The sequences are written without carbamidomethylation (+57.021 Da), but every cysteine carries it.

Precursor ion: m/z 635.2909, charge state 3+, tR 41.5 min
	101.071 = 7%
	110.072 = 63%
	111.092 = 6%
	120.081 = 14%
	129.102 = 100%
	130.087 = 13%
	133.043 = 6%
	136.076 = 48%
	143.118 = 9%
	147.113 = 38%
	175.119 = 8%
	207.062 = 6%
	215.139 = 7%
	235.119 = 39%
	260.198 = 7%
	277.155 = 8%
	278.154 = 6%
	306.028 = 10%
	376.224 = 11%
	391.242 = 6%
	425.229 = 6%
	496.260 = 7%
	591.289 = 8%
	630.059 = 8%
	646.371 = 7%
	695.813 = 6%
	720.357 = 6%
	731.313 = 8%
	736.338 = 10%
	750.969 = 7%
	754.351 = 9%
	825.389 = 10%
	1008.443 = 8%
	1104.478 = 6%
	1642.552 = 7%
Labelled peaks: 147.113 = y1; 278.154 = y2; 496.260 = y4; 720.357 = y6; 1008.443 = y8; 235.119 = b2; 591.289 = b6; 754.351 = b7; 825.389 = b8; 129.102 = y1-H2O; 130.087 = y1-NH3; 736.338 = b7-H2O; 731.313 = b14-H2O^2; 101.071 = imm. Q; 110.072 = imm. H; 120.081 = imm. F; 133.043 = imm. C(cam); 136.076 = imm. Y
Peptide call: HPGLGEYAACQSHAFMK
Conf.: secure
Next best: none close
Monoisotopic mass: 1902.8505 Da | Share of listed intensity explained: 76% | Bonds covered: 9 of 16 | Taxon: Homo sapiens | Stretches of unproven order: H1-P2, G3-E6, C10-Q11, S12-H13, A14-F15

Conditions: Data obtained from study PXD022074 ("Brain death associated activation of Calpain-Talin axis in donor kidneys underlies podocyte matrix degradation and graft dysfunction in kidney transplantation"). Sample origin: Homo sapiens. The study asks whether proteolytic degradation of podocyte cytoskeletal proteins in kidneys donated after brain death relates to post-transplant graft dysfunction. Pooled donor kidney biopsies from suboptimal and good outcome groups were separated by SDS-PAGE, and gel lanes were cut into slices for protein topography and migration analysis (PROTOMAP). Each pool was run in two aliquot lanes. Sample details: run type: fraction series; material: kidney cortex biopsy, pooled; fraction: gel slice 23. Protease: trypsin. Acquisition instrument: Q Exactive HF.